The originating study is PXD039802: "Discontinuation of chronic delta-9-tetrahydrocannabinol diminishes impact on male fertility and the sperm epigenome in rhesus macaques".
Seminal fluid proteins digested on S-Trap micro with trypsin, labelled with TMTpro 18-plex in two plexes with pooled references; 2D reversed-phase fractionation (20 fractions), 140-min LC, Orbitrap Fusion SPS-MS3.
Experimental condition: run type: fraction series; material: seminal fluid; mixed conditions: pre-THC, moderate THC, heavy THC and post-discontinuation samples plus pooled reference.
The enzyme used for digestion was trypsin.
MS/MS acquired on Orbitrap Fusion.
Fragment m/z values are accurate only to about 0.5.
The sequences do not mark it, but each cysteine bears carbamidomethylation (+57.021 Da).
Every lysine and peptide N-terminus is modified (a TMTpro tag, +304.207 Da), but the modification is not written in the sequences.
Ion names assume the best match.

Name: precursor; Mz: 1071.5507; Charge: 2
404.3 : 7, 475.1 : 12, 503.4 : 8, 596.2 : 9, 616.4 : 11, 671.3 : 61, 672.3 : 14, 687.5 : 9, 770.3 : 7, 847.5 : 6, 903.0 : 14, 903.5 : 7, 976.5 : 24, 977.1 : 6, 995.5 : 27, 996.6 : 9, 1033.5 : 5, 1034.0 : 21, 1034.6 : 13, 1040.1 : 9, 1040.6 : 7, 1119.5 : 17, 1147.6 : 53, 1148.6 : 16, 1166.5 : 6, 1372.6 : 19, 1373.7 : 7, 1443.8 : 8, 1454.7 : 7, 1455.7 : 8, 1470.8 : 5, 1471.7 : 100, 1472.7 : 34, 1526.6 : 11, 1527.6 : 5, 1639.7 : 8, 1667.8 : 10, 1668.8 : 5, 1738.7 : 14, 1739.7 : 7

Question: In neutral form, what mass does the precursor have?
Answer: 2141.087 Da [(m/z − 1.00728) × 2].

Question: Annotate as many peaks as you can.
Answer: 475.1: y4, 671.3: y6, 770.3: y7, 995.5: y9, 1166.5: y11, 1455.7: y13, 1526.6: y14, 1639.7: y15, 1738.7: y16, 404.3: b1, 503.4: b2, 616.4: b3, 687.5: b4, 847.5: b5, 976.5: b6, 1033.5: b7, 1147.6: b8, 1372.6: b10, 1471.7: b11, 1667.8: b13, 903.0: b14^2, 1034.0: b16^2, 1454.7: b11-17, 1119.5: a8, 1443.8: a11, 672.3: y6 M+1, 996.6: y9 M+1, 1148.6: b8 M+1, 1373.7: b10 M+1, 1472.7: b11 M+1, 1527.6: y14 M+1, 1668.8: b13 M+1, 1739.7: y16 M+1

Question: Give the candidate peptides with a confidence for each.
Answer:
* VVIACEGNPQVPVHFDG	confident

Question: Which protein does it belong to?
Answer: Ribonuclease 4 (RAB1, W0UVA6), residues 131 to 147 (not unique: other genes encoding it, 1).

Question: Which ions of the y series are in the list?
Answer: y4, y6, y7, y9, y11, y13, y14, y15 and y16.